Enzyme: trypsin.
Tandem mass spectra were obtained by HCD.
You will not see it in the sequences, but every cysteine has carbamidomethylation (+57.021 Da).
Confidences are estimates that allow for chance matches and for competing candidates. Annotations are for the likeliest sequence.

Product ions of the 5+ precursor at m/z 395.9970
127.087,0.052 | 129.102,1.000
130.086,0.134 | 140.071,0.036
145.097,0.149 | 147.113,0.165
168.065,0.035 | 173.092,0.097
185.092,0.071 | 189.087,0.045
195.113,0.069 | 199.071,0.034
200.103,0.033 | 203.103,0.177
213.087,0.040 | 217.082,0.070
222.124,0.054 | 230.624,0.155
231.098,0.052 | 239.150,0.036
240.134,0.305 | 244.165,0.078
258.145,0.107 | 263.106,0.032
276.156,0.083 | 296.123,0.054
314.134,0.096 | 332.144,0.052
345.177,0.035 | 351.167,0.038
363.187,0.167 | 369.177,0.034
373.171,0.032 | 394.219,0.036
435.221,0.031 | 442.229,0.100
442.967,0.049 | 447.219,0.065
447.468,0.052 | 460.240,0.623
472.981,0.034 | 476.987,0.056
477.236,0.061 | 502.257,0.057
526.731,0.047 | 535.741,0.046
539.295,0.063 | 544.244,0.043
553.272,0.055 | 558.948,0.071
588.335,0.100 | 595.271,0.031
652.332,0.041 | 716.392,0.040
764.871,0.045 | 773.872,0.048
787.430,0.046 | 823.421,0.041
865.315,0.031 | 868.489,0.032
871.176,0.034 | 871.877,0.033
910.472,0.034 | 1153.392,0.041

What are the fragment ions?
y1 +K = 147.113 | y2 +E = 276.156 | y3 +S = 363.187 | y4 +P = 460.240 | y4++ = 230.624 | y5 +K = 588.335 | y6 +Q = 716.392 | y7 +A = 787.430 | y7++ = 394.219 | y9++ +SE = 502.257 | y12++ +GDK = 652.332 | y12+++ = 435.221 | y14++ +EN = 773.872 | y15+++ +K = 558.948 | b2 +AT = 173.092 | b11++ = 595.271 | y1-H2O = 129.102 | y1-NH3 = 130.086 | y2-H2O = 258.145 | y3-H2O = 345.177 | y4-H2O = 442.229 | y14-H2O++ = 764.871 | a2 = 145.097 | internal-PS = 185.092 | internal-SE-CO = 189.087 | internal-SE-H2O = 199.071 | internal-AQ = 200.103 | internal-TE-CO = 203.103 | internal-TE-H2O = 213.087 | internal-SE = 217.082 | internal-TE = 231.098 | internal-PSE-H2O = 296.123 | internal-PSE = 314.134

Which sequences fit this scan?
ATEKENGDKSEAQKPSEK
Certainty: 99%

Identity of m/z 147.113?
The m/z 147.113 peak is y1, meaning the last residue (K), charge 1+.

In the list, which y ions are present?
y1, y2, y3, y4, y5, y6, y7, y9, y12, y14 and y15.

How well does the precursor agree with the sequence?
Using the theoretical m/z of 395.9972, one obtains an error of -0.4 ppm.

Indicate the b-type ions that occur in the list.
b2 and b11.